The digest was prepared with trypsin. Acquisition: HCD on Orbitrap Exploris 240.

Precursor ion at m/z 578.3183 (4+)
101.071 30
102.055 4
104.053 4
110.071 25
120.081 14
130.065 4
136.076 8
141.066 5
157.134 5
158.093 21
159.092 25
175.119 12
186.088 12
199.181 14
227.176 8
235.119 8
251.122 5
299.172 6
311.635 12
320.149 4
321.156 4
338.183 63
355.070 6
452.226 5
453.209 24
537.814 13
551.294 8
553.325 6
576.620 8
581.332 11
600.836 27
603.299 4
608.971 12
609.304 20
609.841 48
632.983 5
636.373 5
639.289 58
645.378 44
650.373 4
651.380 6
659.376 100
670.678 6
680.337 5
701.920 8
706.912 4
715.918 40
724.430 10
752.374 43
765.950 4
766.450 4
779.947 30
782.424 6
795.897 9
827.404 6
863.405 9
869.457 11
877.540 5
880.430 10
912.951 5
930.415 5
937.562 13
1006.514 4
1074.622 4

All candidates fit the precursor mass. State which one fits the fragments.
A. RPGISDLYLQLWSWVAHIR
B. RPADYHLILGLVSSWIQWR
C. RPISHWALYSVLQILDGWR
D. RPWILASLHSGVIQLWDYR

D, sequence RPWILASLHSGVIQLWDYR. b and y ions matched: 1 for A, 2 for B, 1 for C and 16 for D.

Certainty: 99%
Peaks accounted for: 101.07 (Imm-Q), 110.07 (Imm-H), 136.08 (Imm-Y), 158.09 (y_1-NH3), 159.09 (Imm-W), 175.12 (y_1), 199.18 (IL-CO internal), 227.18 (IL internal), 311.64 (y_4-NH3^2), 320.15 (y_4^2), 321.16 (y_2-NH3), 338.18 (y_2), 453.21 (y_3), 537.81 (b_9^2), 553.33 (b_4), 581.33 (b_10^2), 600.84 (b_11-H2O^2), 609.84 (b_11^2), 639.29 (y_4), 650.37 (b_12-H2O^2), 659.38 (b_12^2), 706.91 (b_13-H2O^2), 715.92 (b_13^2), 752.37 (y_5), 779.95 (b_14^2), 863.41 (y_6-NH3), 880.43 (y_6), 937.56 (b_8), 1074.62 (b_9)